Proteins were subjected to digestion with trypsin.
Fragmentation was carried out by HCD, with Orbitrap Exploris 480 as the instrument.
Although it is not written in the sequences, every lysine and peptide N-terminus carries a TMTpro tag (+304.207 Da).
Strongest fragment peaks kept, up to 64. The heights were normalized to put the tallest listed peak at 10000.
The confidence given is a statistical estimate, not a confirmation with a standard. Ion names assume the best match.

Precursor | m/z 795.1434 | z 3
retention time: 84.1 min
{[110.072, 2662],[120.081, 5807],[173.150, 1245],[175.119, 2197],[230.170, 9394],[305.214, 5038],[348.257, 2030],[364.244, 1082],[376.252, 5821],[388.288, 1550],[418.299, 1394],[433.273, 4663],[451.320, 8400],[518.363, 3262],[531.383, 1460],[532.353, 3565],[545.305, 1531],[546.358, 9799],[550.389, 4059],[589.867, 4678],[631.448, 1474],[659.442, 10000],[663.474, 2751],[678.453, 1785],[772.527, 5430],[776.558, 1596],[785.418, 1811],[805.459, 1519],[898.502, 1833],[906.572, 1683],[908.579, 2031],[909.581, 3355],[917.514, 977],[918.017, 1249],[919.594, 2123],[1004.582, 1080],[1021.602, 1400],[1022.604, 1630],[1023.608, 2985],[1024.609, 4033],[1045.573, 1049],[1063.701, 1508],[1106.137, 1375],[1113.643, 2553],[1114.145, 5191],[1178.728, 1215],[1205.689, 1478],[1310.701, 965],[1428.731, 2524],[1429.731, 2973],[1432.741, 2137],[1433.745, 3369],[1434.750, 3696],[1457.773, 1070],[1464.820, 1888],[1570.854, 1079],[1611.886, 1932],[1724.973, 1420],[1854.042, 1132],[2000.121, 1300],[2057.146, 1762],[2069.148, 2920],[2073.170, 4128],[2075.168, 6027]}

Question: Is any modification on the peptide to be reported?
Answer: No.

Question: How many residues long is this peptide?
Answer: Its length is 16 residues.

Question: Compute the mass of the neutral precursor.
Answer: 2382.408 Da, obtained as 3 × (m/z − 1.00728).

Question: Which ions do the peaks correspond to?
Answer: 451.320: y1; 550.389: y2; 663.474: y3; 776.558: y4; 1063.701: y6; 532.353: y6++; 1178.728: y7; 589.867: y7++; 1464.820: y10; 1611.886: y11; 1724.973: y12; 1004.582: y15++; 376.252: b1; 433.273: b2; 546.358: b3; 659.442: b4; 772.527: b5; 919.594: b6; 1205.689: b9; 917.514: b14++; 348.257: a1; 518.363: a3; 631.448: a4; 120.081: immonium F; 305.214: whole tag; 918.017: b14++ 13C

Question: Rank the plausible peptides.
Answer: AGLILFGNDDRMLLVK
Estimated confidence: 99%